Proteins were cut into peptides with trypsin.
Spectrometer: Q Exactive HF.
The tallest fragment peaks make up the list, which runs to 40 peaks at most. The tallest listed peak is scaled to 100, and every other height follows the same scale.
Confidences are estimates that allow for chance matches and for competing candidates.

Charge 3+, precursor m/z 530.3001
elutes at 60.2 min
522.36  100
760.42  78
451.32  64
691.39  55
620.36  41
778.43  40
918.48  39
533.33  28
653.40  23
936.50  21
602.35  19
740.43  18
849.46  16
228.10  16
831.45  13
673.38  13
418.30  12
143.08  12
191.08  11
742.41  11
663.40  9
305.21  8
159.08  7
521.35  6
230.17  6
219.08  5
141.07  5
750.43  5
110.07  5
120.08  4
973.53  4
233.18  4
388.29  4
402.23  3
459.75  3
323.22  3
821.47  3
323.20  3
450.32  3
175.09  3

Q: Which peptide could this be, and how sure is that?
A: {"(+304.21)-LDSASASMAK(+304.21)": "99%"}

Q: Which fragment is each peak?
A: 141.07 (int(SA-H2O)), 159.08 (int(SA)), 191.08 (int(SM-CO)), 219.08 (int(SM)), 305.21 (whole tag), 418.30 (b1), 451.32 (y1), 522.36 (y2), 533.33 (b2), 602.35 (b3-H2O), 620.36 (b3), 653.40 (y3), 663.40 (a4), 673.38 (b4-H2O), 691.39 (b4), 740.43 (y4), 750.43 (a5), 760.42 (b5-H2O), 778.43 (b5), 821.47 (a6), 831.45 (b6-H2O), 849.46 (b6), 918.48 (b7-H2O), 936.50 (b7)